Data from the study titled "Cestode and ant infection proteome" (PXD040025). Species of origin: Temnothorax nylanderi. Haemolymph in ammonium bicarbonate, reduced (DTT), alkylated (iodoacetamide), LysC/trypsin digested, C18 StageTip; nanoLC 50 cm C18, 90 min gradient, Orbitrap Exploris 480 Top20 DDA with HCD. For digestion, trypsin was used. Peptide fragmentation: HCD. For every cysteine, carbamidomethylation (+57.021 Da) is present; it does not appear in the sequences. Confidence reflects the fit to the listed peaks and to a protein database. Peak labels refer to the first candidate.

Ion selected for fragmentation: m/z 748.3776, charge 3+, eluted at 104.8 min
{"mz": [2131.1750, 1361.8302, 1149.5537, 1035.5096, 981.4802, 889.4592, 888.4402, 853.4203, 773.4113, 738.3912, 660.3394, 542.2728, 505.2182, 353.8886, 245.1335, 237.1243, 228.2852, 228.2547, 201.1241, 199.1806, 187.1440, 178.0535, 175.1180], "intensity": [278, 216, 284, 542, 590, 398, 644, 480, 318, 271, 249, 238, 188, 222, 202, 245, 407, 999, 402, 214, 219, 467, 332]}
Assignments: y1 175.1180, y5 660.3394, y6 773.4113, y7 888.4402, y8 1035.5096, y9 1149.5537, b4 542.2728, b6 738.3912, b7 853.4203, b8 981.4802
Rank 1: [Carbamyl]-DINRPVDQLNFDLQDLER (85%)
Modifications: carbamylation on the N-terminus | Molecular formula: C95H151N29O34 | Precursor error: +5.9 ppm | Bond coverage: 10 of 17 | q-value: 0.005 | Residues whose order the peaks leave open: D1-R4, P5-V6, Q14-E17